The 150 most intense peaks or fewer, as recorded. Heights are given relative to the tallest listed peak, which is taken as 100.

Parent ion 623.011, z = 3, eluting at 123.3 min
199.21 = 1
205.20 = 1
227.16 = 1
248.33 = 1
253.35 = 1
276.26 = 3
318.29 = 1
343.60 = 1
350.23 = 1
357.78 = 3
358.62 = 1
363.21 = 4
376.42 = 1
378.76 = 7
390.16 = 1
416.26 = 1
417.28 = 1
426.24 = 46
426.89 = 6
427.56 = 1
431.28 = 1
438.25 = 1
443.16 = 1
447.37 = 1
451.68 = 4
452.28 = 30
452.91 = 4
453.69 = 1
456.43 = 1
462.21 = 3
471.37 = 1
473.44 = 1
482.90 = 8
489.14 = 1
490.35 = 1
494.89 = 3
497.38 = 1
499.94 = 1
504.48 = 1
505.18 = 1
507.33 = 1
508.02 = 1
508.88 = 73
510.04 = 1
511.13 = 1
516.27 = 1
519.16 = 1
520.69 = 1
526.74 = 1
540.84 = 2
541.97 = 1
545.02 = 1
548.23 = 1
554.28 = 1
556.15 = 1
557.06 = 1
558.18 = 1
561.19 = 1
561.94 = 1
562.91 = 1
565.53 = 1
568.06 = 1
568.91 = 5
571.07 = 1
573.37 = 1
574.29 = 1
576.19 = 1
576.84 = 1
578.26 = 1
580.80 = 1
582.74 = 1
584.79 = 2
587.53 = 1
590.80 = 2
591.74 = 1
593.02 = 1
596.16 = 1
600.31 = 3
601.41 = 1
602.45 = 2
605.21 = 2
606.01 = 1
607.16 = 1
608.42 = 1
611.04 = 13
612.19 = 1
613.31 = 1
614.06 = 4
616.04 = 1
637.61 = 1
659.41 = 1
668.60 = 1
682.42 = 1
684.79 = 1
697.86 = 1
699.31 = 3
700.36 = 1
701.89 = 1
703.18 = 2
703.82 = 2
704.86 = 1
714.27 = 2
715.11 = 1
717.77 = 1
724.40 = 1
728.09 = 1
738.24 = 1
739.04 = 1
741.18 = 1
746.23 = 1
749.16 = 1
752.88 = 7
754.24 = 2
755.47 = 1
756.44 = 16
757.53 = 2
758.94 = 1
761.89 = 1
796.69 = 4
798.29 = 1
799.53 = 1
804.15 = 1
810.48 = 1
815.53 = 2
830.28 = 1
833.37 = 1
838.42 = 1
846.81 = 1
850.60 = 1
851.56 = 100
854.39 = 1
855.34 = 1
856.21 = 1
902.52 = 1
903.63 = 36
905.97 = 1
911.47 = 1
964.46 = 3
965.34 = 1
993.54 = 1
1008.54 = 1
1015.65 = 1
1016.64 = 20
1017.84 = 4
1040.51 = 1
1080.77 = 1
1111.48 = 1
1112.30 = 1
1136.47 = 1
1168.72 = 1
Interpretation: [TMT6plex]-AAVEVGFIPEYVSTR (99%)
PTMs: a TMT 6/10/11-plex tag on the N-terminus
Chemical formula: C83[13C]4H136N19[15N]O25
Source protein: GPR1/FUN34/yaaH family protein (PAPYR_6476, A0ABQ8UF80)
Residues: 212-226
Taxon: Paratrimastix pyriformis
Peptide ends: one end was not made by the enzyme
Residues whose order the peaks leave open: A1-E4, E10-Y11, T14-R15
Fragment assignments:
851.56	y7
508.88	b8^2+
426.24	y7^2+
903.63	b7
452.28	b7^2+
1016.64	b8
756.44	b6
482.90	y8^2+
752.88	b12^2+
796.69	b13^2+
363.21	y3
1017.84	b8 isotope
964.46	y8
600.31	b4
462.21	y4
276.26	y2
754.24	y6
584.79	y10^2+
757.53	b6 isotope
965.34	y8 isotope
601.41	b4 isotope

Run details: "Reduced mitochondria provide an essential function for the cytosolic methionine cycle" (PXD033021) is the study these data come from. Organism of origin: Paratrimastix pyriformis. Sample details: material: cells; tmt channels: differential centrifugation subcellular fractions (LOPIT). Protease: trypsin. Mass spectrometer Orbitrap Fusion, fragmentation CID. Fragments were measured at unit resolution, so match them within 0.5 m/z.